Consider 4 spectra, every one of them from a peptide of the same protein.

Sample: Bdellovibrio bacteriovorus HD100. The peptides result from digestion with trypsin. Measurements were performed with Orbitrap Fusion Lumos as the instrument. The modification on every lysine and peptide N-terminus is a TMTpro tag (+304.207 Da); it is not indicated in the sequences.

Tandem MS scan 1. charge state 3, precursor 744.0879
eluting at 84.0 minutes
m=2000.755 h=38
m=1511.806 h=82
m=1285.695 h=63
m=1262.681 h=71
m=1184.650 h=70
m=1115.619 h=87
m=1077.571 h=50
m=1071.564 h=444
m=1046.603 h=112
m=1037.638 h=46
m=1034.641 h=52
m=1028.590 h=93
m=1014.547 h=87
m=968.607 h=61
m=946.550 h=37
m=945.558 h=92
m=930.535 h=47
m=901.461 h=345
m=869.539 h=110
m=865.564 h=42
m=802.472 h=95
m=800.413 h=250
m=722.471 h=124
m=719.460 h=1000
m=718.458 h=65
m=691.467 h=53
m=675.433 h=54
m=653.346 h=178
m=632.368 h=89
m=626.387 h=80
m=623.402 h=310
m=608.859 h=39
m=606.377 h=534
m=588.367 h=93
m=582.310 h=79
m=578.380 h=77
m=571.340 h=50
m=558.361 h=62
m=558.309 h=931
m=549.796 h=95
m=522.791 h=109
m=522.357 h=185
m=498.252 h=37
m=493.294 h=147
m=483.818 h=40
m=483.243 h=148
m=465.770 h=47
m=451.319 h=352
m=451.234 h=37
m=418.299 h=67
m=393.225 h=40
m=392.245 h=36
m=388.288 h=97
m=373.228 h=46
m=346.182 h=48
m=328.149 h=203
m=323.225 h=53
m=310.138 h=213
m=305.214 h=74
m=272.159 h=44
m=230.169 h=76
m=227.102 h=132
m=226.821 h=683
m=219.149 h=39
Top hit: STILPETIGLTFAVHNGR (0.99)
Ions assigned: 346.18: y3+ | 483.24: y4+ | 582.31: y5+ | 653.35: y6+ | 800.41: y7+ | 901.46: y8+ | 451.23: y8++ | 1014.55: y9+ | 1071.56: y10+ | 1184.65: y11+ | 1285.70: y12+ | 1511.81: y14+ | 392.25: b1+ | 493.29: b2+ | 606.38: b3+ | 719.46: b4+ | 945.56: b6+ | 1046.60: b7+ | 588.37: b3-H2O+ | 578.38: a3+ | 691.47: a4+ | 227.10: int. PE | 272.16: int. TIG | 310.14: int. PET-H2O | 328.15: int. PET | 498.25: int. PETIG | 305.21: tag ion
Looks chimeric with: VGNGIGQNAFVFVTAK (3+), giving 451.32: y1+ | 522.36: y2+ | 623.40: y3+ | 632.37: b4+ | 722.47: y4+ | 802.47: b6+ | 869.54: y5+ | 930.54: b7+ | 968.61: y6+ | 1262.68: b10+

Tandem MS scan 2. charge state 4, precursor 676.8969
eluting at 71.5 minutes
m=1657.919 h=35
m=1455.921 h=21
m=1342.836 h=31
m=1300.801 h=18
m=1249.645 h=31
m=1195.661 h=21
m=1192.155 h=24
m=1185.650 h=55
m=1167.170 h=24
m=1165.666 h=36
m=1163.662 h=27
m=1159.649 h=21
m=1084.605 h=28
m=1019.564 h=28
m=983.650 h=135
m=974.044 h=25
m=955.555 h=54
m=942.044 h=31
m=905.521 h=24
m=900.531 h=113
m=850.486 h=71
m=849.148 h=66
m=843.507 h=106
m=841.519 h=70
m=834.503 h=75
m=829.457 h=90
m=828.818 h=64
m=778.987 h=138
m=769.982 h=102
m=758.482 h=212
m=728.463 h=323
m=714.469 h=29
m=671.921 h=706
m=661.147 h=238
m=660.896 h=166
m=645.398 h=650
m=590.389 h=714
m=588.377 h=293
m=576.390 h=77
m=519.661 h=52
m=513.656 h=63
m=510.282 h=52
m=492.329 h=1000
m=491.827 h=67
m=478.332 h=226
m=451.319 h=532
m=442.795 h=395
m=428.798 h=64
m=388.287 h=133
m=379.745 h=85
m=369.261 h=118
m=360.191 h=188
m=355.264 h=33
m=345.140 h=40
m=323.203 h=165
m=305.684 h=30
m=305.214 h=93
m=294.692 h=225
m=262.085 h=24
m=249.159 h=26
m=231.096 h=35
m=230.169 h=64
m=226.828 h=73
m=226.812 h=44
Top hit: KFVPVYITENM[Oxidation]IGHK (0.99)
Ions assigned: 451.32: y1+ | 588.38: y2+ | 294.69: y2++ | 645.40: y3+ | 323.20: y3++ | 758.48: y4+ | 379.75: y4++ | 905.52: y5+ | 1019.56: y6+ | 510.28: y6++ | 1249.65: y8+ | 369.26: b1++ | 442.80: b2++ | 983.65: b3+ | 492.33: b3++ | 590.39: b5++ | 1342.84: b6+ | 671.92: b6++ | 1455.92: b7+ | 728.46: b7++ | 778.99: b8++ | 843.51: b9++ | 900.53: b10++ | 974.04: b11++ | 841.52: y5-CH4SO+ | 1084.61: y7-CH4SO+ | 1185.65: y8-CH4SO+ | 1657.92: y12-CH4SO+ | 769.98: b8-H2O++ | 834.50: b9-H2O++ | 660.90: precursor-CH4SO++++ | 231.10: int. TE | 262.09: int. NM[Oxidation] | 345.14: int. TEN | 360.19: int. PVY | 305.21: tag ion | 661.15: precursor-CH4SO++++ M+1

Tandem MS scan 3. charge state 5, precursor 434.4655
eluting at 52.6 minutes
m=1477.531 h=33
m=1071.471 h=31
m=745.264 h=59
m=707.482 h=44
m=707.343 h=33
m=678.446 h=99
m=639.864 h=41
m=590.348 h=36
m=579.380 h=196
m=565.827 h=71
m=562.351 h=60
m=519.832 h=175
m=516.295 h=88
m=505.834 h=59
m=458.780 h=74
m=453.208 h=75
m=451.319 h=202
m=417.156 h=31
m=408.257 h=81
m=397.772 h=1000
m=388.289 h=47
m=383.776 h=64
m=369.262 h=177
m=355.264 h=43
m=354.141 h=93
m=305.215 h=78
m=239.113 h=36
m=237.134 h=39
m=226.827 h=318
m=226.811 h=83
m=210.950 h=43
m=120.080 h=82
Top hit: KGPFVDTHVQK (0.99)
Ions assigned: 451.32: y1+ | 579.38: y2+ | 678.45: y3+ | 408.26: y4++ | 458.78: y5++ | 516.30: y6++ | 565.83: y7++ | 369.26: b1++ | 397.77: b2++ | 519.83: b4++ | 562.35: y2-NH3+ | 237.13: int. HV | 239.11: int. TH | 354.14: int. DTH | 453.21: int. VDTH | 120.08: F immonium | 305.22: tag ion

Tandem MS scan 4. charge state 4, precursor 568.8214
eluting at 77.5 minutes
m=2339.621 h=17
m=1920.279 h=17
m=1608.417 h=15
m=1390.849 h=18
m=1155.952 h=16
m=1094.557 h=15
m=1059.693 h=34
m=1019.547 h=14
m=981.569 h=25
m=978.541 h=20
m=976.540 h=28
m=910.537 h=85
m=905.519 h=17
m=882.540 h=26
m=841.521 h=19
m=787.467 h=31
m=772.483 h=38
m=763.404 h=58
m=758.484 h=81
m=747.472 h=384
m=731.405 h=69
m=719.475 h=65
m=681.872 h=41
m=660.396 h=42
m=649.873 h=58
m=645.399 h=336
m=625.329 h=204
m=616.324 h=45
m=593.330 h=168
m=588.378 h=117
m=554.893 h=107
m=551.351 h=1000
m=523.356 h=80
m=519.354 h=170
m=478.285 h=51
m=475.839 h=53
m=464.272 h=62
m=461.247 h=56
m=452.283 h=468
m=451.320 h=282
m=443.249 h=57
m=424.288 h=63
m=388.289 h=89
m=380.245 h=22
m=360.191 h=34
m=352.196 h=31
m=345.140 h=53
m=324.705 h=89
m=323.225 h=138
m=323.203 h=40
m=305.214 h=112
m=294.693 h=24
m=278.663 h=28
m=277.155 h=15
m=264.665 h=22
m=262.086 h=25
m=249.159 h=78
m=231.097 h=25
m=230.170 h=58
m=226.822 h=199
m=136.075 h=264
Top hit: FVPVYITENM[Oxidation]IGHK (0.99)
Ions assigned: 451.32: y1+ | 588.38: y2+ | 294.69: y2++ | 645.40: y3+ | 323.20: y3++ | 758.48: y4+ | 905.52: y5+ | 625.33: y8++ | 681.87: y9++ | 763.40: y10++ | 452.28: b1+ | 551.35: b2+ | 747.47: b4+ | 910.54: b5+ | 841.52: y5-CH4SO+ | 593.33: y8-CH4SO++ | 616.32: y8-H2O++ | 649.87: y9-CH4SO++ | 731.41: y10-CH4SO++ | 424.29: a1+ | 523.36: a2+ | 719.48: a4+ | 882.54: a5+ | 231.10: int. TE | 249.16: int. YI-CO | 262.09: int. NM[Oxidation] | 277.16: int. YI | 345.14: int. TEN | 360.19: int. PVY | 136.08: Y immonium | 305.21: tag ion

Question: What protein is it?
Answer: Small ribosomal subunit protein uS19 (rpsS, Q6MJ18).

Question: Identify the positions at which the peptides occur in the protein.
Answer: KGPFVDTHVQK (7-17), STILPETIGLTFAVHNGR (38-55), KFVPVYITENMIGHK (56-70), FVPVYITENMIGHK (57-70).

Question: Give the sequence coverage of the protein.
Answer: Of 95 residues, they cover 44 (46%).